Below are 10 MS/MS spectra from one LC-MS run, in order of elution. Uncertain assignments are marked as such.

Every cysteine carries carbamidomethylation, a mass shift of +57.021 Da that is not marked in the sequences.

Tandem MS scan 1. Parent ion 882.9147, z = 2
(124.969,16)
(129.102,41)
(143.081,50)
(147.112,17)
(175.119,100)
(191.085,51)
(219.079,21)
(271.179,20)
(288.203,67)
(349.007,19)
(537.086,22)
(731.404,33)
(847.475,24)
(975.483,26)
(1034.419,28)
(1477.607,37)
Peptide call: SMSQAEREDSINEIR [good, 90%]
Modifications: none
Mass error: +2.3 ppm
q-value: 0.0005
Source protein: non-specific serine/threonine protein kinase (CHLRE_12g560350v5, A0A2K3D5H6)
Peak annotations: y1 175.119 | y2 288.203 | y6 731.404 | b2 219.079 | b9 1034.419 | y2-NH3 271.179 | a2 191.085

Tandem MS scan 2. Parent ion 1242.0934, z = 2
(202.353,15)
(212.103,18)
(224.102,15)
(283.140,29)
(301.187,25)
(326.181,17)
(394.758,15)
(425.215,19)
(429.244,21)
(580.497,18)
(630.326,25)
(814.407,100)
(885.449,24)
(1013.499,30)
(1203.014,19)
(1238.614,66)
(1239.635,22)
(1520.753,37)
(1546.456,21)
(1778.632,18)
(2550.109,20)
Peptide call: LYQGGAGAGGMPGGAPGAGAAPSGGSGAGPK [good, 90%]
Modifications: none
Mass error: +2.5 ppm
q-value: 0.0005
Source protein: Uncharacterized protein (CHLRE_08g372100v5, A8JEU4)
Peak annotations: y3 301.187 | y5 429.244 | y8 630.326 | y10 814.407 | y11 885.449 | y13 1013.499 | y16 1238.614 | y20 1520.753 | PGG internal 212.103 | PGGA internal 283.140 | PGAGAA internal 425.215

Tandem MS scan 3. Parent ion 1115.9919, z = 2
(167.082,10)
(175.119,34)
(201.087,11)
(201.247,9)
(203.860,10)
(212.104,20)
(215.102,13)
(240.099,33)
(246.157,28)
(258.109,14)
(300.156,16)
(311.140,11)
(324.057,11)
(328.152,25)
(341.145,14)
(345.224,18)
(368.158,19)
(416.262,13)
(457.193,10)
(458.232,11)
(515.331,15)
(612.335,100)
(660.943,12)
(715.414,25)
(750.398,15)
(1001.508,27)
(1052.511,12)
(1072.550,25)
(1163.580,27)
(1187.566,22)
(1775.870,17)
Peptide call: [+42.0106]-ADVEDDSGGGVDAGGGDAEVAVAR [good, 90%]
Modifications: acetylation on the N-terminus
Mass error: +3.2 ppm
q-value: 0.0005
Source protein: Uncharacterized protein (CHLRE_15g639100v5, A0A2K3CWR1)
Peak annotations: y1 175.119 | y2 246.157 | y3 345.224 | y4 416.262 | y5 515.331 | y7 715.414 | y11 1001.508 | y12 1072.550 | y13 1187.566 | b3 328.152 | b4 457.193 | a2 201.087 | a3 300.156 | DV internal 215.102

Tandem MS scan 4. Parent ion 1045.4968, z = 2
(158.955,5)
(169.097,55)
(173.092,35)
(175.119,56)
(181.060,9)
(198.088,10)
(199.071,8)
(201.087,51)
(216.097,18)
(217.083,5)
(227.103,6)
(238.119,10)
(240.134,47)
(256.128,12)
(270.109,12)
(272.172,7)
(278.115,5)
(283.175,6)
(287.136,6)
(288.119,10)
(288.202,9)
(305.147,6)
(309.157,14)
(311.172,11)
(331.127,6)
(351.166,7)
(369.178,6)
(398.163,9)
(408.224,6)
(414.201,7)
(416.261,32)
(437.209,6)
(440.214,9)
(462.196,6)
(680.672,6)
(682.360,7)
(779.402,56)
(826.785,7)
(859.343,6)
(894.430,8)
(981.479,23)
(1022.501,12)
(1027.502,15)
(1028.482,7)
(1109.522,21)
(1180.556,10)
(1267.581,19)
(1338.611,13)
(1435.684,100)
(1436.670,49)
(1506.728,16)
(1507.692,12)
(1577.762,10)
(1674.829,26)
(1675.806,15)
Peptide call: AESQPAAPASASGADSFEGAIR [firm, 99%]
Modifications: none
Mass error: +3.7 ppm
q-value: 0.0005
Source protein: SAM domain-containing protein (CHLRE_01g004550v5, A0A2K3E531)
Peak annotations: y1 175.119 | y2 288.202 | y4 416.261 | y7 779.402 | y8 894.430 | y10 1022.501 | y11 1109.522 | y12 1180.556 | y13 1267.581 | y14 1338.611 | y15 1435.684 | y16 1506.728 | y17 1577.762 | y18 1674.829 | b2 201.087 | b3 288.119 | b11 981.479 | b3-H2O 270.109 | b4-H2O 398.163 | a2 173.092 | PA internal 169.097 | SQ-H2O internal 198.088 | ES-H2O internal 199.071 | SQ internal 216.097 | ES internal 217.083 | PAS-H2O internal 238.119 | PAA internal 240.134 | PAS internal 256.128 | ASGA internal 287.136 | AAPA internal 311.172 | SGAD internal 331.127 | PAAPA internal 408.224 | PASAS internal 414.201

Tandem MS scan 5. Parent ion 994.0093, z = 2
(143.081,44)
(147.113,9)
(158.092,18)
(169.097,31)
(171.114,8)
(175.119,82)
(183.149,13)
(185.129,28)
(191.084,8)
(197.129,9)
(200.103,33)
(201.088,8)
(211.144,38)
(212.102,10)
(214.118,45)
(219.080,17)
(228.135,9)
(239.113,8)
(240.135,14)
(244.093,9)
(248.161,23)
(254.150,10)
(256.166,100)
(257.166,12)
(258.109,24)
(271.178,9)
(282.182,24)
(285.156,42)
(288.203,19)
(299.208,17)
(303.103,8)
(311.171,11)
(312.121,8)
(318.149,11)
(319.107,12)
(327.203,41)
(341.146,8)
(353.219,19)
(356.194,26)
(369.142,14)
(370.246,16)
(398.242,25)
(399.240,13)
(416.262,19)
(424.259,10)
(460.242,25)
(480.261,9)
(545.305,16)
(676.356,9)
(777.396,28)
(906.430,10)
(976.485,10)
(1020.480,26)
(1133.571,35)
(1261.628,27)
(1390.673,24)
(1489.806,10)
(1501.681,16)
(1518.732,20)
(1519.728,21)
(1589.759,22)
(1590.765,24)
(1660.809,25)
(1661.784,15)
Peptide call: AALAAAQEQLNETMEQLR [firm, 99%]
Modifications: none
Mass error: +10.1 ppm
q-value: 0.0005
Source protein: Uncharacterized protein (CHLRE_09g392282v5, A0A2K3DE97)
Peak annotations: y1 175.119 | y2 288.203 | y3 416.262 | y4 545.305 | y5 676.356 | y6 777.396 | y7 906.430 | y8 1020.480 | y9 1133.571 | y10 1261.628 | y11 1390.673 | y12 1518.732 | y13 1589.759 | y14 1660.809 | b2 143.081 | b3 256.166 | b4 327.203 | b5 398.242 | y1-NH3 158.092 | y2-NH3 271.178 | y3-NH3 399.240 | y12-NH3 1501.681 | a4 299.208 | a5 370.246 | AL internal 185.129 | AQ internal 200.103 | AAA internal 214.118 | LN internal 228.135 | NE internal 244.093 | QE internal 258.109 | QLN internal 356.194 | y12 iso1 1519.728 | y13 iso1 1590.765

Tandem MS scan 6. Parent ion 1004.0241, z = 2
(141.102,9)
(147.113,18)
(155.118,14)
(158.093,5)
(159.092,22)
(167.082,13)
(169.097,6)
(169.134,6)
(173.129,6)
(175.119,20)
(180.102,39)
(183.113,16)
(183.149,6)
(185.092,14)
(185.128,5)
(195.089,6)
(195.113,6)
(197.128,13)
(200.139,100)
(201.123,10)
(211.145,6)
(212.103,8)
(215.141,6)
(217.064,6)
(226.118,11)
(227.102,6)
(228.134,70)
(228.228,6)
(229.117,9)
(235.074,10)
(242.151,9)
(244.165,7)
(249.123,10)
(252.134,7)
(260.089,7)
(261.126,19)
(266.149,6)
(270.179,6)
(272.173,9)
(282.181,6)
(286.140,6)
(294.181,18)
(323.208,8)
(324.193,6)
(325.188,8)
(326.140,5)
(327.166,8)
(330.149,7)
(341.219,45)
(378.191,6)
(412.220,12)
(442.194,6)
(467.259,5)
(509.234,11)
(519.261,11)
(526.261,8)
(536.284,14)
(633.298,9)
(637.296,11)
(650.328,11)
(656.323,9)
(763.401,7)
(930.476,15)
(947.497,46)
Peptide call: NILM[+15.9949]SSGDLLPSLNNQFK [good, 90%]
Modifications: oxidation on M4
Mass error: +9.6 ppm
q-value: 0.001
Source protein: Subtilase-like serine protease (VLE, A9ZNH0)
Peak annotations: y1 147.113 | y2 294.181 | y4 536.284 | y5 650.328 | y8 947.497 | b2 228.134 | b3 341.219 | y4-NH3 519.261 | y5-NH3 633.298 | y8-NH3 930.476 | b3-H2O 323.208 | b3-NH3 324.193 | a2 200.139 | PS-H2O internal 167.082 | SL-CO internal 173.129 | SL-H2O internal 183.113 | LP-CO internal 183.149 | PS internal 185.092 | SL internal 201.123 | LP internal 211.145 | M[+15.9949]S-H2O internal 217.064 | DL internal 229.117 | M[+15.9949]S internal 235.074 | SGD internal 260.089 | LM[+15.9949] internal 261.126 | GDL internal 286.140 | PSLN internal 412.220 | PSLNN internal 526.261

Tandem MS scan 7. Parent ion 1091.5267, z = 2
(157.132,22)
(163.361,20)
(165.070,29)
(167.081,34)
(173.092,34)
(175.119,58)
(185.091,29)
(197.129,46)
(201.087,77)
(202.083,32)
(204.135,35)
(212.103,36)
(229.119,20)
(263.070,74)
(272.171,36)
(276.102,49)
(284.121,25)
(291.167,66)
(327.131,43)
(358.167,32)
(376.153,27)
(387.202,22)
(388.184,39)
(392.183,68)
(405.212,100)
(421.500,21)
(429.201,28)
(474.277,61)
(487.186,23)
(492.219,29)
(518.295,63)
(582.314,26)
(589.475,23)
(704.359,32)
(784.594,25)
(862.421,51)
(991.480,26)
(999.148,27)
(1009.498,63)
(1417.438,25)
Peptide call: AELDM[+15.9949]QLEQVFGTADLNSGK [good, 90%]
Modifications: oxidation on M5
Mass error: +5.9 ppm
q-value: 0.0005
Source protein: Outer dynein arm-docking complex protein DC3 (ODA14, Q7Y0H2)
Peak annotations: y2 204.135 | y3 291.167 | y4 405.212 | y5 518.295 | y7 704.359 | y9 862.421 | y10 1009.498 | y18++ 991.480 | b2 201.087 | b4 429.201 | y4-H2O 387.202 | y4-NH3 388.184 | a2 173.092 | NS internal 202.083 | LD internal 229.119 | DM[+15.9949] internal 263.070 | M[+15.9949]Q internal 276.102 | LDM[+15.9949] internal 376.153

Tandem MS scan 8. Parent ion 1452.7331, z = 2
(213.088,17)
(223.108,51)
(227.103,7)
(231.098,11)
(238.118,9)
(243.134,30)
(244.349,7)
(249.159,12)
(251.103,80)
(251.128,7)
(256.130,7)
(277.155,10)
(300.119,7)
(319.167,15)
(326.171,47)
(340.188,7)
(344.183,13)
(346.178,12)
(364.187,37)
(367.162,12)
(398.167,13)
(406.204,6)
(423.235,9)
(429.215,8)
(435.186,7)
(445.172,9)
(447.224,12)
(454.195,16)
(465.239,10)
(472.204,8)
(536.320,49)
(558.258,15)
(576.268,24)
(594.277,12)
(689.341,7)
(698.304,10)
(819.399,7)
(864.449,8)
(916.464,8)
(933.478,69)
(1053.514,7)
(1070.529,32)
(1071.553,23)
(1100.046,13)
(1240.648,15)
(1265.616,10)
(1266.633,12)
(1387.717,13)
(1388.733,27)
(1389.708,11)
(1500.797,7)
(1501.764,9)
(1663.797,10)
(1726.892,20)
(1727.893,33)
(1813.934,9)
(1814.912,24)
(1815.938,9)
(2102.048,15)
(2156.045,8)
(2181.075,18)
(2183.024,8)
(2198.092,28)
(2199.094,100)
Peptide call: SYIETLPGTESPEIFGLHPNADITFR [firm, 98%]
Modifications: none
Mass error: +6.0 ppm
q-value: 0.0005
Peak annotations: y3 423.235 | y4 536.320 | y8 933.478 | y11 1240.648 | y12 1387.717 | y13 1500.797 | y15 1726.892 | y16 1813.934 | y20 2198.092 | b2 251.103 | b3 364.187 | b5 594.277 | y7-NH3 819.399 | y9-NH3 1053.514 | y20-NH3 2181.075 | b3-H2O 346.178 | b5-H2O 576.268 | a2 223.108 | ET-H2O internal 213.088 | PE internal 227.103 | ET internal 231.098 | PGT-H2O internal 238.118 | IE internal 243.134 | YI-CO internal 249.159 | PGT internal 256.130 | YI internal 277.155 | IET-H2O internal 326.171 | PEI internal 340.188 | IET internal 344.183 | PNAD internal 398.167 | EIFG internal 447.224 | PGTES internal 472.204 | y15 iso1 1727.893

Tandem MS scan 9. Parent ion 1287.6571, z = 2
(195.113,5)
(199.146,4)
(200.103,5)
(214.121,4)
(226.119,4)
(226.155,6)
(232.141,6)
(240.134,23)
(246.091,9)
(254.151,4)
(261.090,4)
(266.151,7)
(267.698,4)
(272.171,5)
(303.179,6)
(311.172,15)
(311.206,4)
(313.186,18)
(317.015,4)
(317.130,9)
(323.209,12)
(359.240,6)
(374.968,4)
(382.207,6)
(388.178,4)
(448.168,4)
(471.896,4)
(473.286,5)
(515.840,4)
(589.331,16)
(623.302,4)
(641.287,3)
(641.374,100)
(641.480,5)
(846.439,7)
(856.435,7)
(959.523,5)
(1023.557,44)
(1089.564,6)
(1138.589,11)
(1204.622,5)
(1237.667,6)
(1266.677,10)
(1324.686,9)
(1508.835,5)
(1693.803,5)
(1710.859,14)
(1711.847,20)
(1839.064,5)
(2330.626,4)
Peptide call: VVNMAMEQYLASVDPVADPAAVAGR [good, 90%]
Modifications: none
Mass error: +14.7 ppm
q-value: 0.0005
Source protein: Dynein axonemal heavy chain 7 (CHLRE_05g244250v5, A0A2K3DSC5)
Peak annotations: y2 232.141 | y3 303.179 | y5 473.286 | y7 641.374 | y11 1023.557 | y12 1138.589 | y13 1237.667 | y14 1324.686 | y16 1508.835 | b2 199.146 | b3 313.186 | VN internal 214.121 | PAA internal 240.134 | NM internal 246.091 | ME internal 261.090 | NMA internal 317.130 | NMAM internal 448.168

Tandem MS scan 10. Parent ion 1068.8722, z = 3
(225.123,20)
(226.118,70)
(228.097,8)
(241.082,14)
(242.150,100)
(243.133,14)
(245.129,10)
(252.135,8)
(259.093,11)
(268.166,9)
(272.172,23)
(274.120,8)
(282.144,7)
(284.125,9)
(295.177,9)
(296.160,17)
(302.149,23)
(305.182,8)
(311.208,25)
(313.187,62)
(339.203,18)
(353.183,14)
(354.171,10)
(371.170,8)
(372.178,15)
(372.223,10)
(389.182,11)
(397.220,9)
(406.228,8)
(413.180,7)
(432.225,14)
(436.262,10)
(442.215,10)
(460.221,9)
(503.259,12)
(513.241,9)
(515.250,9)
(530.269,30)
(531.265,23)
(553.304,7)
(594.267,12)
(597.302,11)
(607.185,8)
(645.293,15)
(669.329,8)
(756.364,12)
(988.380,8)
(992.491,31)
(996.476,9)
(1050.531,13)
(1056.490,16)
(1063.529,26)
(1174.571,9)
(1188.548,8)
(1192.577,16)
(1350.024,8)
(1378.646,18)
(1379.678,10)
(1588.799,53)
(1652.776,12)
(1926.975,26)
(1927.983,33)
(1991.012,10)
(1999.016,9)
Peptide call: LQALEEPFGSAAPGALPLWEAPLHDM[+15.9949]QSGR [tentative, 60%]
Peak annotations: y5 594.267 | y9 1056.490 | y14 1652.776 | b2 242.150 | b3 313.187 | b26++ 1379.678 | y3-NH3 302.149 | y5-CH4SO 530.269 | y6-CH4SO 645.293 | y9-CH4SO 992.491 | y10-CH4SO 1063.529 | y11-CH4SO 1192.577 | y12-CH4SO 1378.646 | y18-CH4SO 1926.975 | b2-NH3 225.123 | b3-H2O 295.177 | b3-NH3 296.160 | APG internal 226.118 | PGAL internal 339.203 | LEE internal 372.178 | PFGS internal 389.182 | PFGSA internal 460.221 | PLWEA internal 597.302 | y18-CH4SO iso1 1927.983

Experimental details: Material from Chlamydomonas reinhardtii was analysed. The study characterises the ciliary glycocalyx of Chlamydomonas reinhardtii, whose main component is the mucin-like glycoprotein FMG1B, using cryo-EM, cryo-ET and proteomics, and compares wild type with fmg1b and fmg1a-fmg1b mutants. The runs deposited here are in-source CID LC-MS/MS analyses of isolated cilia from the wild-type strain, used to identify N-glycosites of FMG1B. Recorded for this sample: strain: M32; genotype: wild type; material: isolated cilia. Enzymatic digestion was performed using trypsin. Fragmentation was carried out by HCD, with Q Exactive HF as the instrument.